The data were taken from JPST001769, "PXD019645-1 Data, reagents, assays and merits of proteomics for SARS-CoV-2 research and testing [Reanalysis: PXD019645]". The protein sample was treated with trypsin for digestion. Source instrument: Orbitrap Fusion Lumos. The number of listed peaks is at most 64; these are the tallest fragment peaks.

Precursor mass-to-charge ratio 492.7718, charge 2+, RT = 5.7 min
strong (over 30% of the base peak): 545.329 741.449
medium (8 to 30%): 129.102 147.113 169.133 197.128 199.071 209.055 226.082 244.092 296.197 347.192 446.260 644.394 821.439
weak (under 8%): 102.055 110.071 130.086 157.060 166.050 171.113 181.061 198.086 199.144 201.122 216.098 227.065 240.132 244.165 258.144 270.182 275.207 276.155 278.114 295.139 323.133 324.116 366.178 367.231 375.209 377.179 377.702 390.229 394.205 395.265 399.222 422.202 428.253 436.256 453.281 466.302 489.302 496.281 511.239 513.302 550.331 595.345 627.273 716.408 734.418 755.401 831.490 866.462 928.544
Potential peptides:
1) ENPVVVAEK, 99%
Calculated mass: 983.5288 Da | Share of listed intensity explained: 74% | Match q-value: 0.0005 | Order taken from the database: none
Interpreted peaks: 147.113 y1 | 276.155 y2 | 347.192 y3 | 446.260 y4 | 545.329 y5 | 644.394 y6 | 741.449 y7 | 428.253 y8++ | 244.092 b2 | 129.102 y1-H2O | 130.086 y1-NH3 | 258.144 y2-H2O | 226.082 b2-H2O | 227.065 b2-NH3 | 323.133 b3-H2O | 324.116 b3-NH3 | 422.202 b4-H2O | 102.055 a1 | 216.098 a2 | 169.133 internal-PV-CO | 171.113 internal-VA | 197.128 internal-PV | 199.144 internal-VV | 270.182 internal-VVA | 296.197 internal-PVV | 395.265 internal-PVVV | 399.222 internal-VVAE | 466.302 internal-PVVVA | 595.345 internal-PVVVAE